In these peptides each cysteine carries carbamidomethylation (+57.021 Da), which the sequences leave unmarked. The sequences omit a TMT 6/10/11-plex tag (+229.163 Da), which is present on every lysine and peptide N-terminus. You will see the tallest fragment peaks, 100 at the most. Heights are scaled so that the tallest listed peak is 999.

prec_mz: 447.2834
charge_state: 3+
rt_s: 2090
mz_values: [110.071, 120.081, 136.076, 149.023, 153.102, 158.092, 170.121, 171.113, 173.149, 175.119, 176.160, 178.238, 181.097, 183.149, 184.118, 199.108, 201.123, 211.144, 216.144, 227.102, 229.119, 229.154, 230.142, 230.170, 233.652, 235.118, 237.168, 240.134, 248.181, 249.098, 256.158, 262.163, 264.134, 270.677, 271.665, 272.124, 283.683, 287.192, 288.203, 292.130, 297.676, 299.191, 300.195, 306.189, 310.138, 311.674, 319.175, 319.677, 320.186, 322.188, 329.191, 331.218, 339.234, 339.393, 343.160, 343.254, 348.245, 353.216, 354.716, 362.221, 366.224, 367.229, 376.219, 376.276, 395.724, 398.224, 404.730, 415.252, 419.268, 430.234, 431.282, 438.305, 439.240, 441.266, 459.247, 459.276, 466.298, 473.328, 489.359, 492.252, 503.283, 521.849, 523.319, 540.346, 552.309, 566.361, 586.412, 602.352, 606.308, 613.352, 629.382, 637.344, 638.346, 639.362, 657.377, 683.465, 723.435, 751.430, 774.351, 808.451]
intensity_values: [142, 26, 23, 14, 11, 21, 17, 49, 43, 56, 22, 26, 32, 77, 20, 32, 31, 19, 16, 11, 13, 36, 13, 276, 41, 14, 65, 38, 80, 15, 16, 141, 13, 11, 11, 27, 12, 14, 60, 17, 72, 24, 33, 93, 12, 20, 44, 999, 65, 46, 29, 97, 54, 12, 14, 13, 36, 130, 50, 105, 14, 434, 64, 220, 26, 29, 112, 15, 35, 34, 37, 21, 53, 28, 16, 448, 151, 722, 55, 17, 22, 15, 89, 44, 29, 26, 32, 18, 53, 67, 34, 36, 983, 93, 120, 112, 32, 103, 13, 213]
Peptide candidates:
1. TQPTPLPK 99%
Mods: only the fixed ones
Monoisotopic mass: 1338.8277 Da
Error: +0.5 ppm
Backbone bonds with an ion: 6 of 7
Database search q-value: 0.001
Protein match: Microtubule-associated protein (MAP4, A0ABI8AQJ9)
Observed mass: 1338.828 Da
Annotated peaks: 230.170: intact tag, 237.168: y2++, 331.218: b1, 376.276: y1, 431.282: a2, 441.266: b2-H2O, 459.276: b2, 473.328: y2, 586.412: y3, 629.382: a4, 639.362: b4-H2O, 657.377: b4, 683.465: y4

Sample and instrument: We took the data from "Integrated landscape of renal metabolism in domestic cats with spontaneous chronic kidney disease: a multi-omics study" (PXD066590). Derived from Felis catus. The digestion used trypsin. Which instrument? Orbitrap Fusion Lumos.